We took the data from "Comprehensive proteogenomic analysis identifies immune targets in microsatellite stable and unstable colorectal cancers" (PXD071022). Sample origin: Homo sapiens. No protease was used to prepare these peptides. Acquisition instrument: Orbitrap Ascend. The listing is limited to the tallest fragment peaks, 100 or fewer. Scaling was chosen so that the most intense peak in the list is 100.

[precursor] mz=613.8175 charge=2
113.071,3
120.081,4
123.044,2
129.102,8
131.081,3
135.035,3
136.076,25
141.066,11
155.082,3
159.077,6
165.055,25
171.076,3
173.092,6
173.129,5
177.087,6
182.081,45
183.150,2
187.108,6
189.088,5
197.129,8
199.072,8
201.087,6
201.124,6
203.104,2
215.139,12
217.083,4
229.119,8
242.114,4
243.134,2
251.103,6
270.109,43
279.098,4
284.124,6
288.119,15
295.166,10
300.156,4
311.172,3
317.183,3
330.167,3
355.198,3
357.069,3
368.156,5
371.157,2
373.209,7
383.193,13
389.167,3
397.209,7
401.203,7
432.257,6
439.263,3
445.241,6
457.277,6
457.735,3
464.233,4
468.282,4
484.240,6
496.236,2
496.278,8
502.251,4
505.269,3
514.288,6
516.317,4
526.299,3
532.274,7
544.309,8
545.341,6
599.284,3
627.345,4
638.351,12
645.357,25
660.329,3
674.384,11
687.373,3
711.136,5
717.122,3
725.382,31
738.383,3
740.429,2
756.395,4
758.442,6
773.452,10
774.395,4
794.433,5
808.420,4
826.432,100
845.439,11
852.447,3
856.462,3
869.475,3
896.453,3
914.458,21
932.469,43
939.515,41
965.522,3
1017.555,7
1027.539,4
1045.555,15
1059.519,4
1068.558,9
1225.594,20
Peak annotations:
y1	182.081
y2	295.166
y6	638.351
y7	725.382
y8	826.432
y9	939.515
y10	1068.558
b2	159.077
b3	288.119
b4	401.203
b5	502.251
b8	774.395
b9	845.439
b10	932.469
b11	1045.555
y8-H2O	808.420
b2-H2O	141.066
b3-H2O	270.109
b4-H2O	383.193
b5-H2O	484.240
b8-H2O	756.395
b10-H2O	914.458
b10-H2O++	457.735
b11-H2O	1027.539
a2	131.081
a4	373.209
a11	1017.555
int TS-H2O	171.076
int SL-CO	173.129
int TS	189.088
int IT-H2O	197.129
int SE-H2O	199.072
int SL	201.124
int IT	215.139
int SE	217.083
int EI	243.134
int TSK	317.183
int SEI	330.167
imm Y	136.076
Match: ASEITSKGASLY
Reliability: 99%
Calculated mass: 1225.6190 Da | Matched intensity: 63% | Bonds covered: 9 of 11 | Organism: Homo sapiens | Precursor neutral mass: 1225.620 Da